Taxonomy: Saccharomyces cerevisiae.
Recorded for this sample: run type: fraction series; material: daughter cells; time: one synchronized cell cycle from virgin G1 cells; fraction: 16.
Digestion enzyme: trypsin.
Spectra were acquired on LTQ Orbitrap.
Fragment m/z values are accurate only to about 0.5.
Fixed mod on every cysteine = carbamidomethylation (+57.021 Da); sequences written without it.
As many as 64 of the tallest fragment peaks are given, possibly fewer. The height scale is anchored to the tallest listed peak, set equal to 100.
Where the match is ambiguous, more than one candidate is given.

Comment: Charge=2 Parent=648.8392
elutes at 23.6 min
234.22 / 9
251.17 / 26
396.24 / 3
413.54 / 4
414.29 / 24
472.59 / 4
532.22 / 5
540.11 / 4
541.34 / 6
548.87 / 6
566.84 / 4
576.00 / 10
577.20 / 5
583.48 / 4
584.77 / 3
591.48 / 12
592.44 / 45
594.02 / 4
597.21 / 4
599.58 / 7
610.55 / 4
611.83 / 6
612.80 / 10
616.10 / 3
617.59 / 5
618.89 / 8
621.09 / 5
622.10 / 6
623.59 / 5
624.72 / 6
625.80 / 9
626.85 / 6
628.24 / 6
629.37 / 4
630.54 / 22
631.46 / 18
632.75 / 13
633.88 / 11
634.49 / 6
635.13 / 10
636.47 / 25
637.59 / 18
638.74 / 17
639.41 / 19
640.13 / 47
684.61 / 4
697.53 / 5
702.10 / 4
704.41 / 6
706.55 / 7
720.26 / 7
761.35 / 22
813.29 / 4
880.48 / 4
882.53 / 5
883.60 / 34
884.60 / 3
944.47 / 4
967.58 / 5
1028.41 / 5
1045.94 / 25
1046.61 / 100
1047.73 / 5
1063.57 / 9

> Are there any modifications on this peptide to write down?
Yes, the peptide bears a heavy SILAC label on K10.

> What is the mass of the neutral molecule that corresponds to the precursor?
The m/z less the proton mass (1.00728), all multiplied by 2, is 1295.664 Da.

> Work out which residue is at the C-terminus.
Lysine, symbol K.

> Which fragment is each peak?
y5 591.48
y7 883.60
y8 1046.61
y9++ 592.44
b2 251.17
b3 414.29
b5 706.55
b7 944.47
b3-H2O 396.24
precursor-H2O++ 640.13
y7 M+1 884.60
y8 M+1 1047.73

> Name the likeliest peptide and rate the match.
IHYYETHLSK[Label:13C(6)] (0.99)

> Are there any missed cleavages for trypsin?
Zero.

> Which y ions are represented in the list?
y5, y7, y8 and y9.

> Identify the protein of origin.
Bud site selection protein 22 (BUD22, Q04347), residues 79 to 88.

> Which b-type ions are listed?
b2, b3, b5 and b7.